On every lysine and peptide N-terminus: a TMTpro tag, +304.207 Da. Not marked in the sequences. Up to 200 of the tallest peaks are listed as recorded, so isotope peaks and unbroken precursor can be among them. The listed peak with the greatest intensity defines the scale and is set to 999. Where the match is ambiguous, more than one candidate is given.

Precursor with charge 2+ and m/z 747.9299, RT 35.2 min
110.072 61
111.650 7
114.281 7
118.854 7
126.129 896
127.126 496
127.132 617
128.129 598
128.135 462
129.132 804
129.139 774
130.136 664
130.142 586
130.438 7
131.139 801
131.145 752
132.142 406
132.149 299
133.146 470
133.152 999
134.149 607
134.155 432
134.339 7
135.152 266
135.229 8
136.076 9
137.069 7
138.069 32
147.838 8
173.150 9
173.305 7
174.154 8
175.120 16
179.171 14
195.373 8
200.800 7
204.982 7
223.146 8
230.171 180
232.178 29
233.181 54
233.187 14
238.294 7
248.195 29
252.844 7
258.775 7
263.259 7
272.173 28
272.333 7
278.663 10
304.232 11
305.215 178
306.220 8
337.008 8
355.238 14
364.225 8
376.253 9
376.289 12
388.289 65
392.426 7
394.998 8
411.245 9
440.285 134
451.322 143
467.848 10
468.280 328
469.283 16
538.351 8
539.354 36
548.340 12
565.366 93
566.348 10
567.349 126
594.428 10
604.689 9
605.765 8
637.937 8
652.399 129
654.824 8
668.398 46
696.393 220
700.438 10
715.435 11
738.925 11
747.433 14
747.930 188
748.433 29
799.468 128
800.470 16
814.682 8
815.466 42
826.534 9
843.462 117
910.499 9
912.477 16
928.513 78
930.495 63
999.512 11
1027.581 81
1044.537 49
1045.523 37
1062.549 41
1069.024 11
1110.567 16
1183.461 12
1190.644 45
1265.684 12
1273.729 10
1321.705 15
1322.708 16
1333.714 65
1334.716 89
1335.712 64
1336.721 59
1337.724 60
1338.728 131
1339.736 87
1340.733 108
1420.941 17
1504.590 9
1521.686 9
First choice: YVEFSNK, high
Elemental formula: C57[13C]14H109N11[15N]4O19; Cleavages seen: 6 of 6; From protein: Angiotensin-converting enzyme (Ace, P09470); Protein positions: 810-816; Organism: Mus musculus; Precursor neutral mass: 1493.845 Da; Order taken from the database: none
Peak identities:
451.322	y1
565.366	y2
652.399	y3
799.468	y4
928.513	y5
1027.581	y6
468.280	b1
567.349	b2
696.393	b3
843.462	b4
930.495	b5
1044.537	b6
548.340	y2-NH3
910.499	y5-H2O
912.477	b5-H2O
440.285	a1
539.354	a2
668.398	a3
815.466	a4
738.925	parent-H2O²⁺
747.930	parent²⁺
136.076	Y immonium
305.215	tag ion
126.129	reporter ion
127.126	reporter ion
127.132	reporter ion
128.129	reporter ion
128.135	reporter ion
129.132	reporter ion
129.139	reporter ion
130.136	reporter ion
130.142	reporter ion
131.139	reporter ion
131.145	reporter ion
132.142	reporter ion
132.149	reporter ion
133.146	reporter ion
133.152	reporter ion
134.149	reporter ion
134.155	reporter ion
135.152	reporter ion
306.220	tag ion M+1
469.283	b1 M+1
748.433	parent²⁺ M+1
800.470	y4 M+1

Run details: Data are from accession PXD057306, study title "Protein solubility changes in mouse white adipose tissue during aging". The specimen is from Mus musculus. Sample conditions: run type: fraction series; material: white adipose tissue; fraction: basic pH reverse phase fraction 34. The protease used was trypsin. Instrument and fragmentation method: Q Exactive HF, HCD.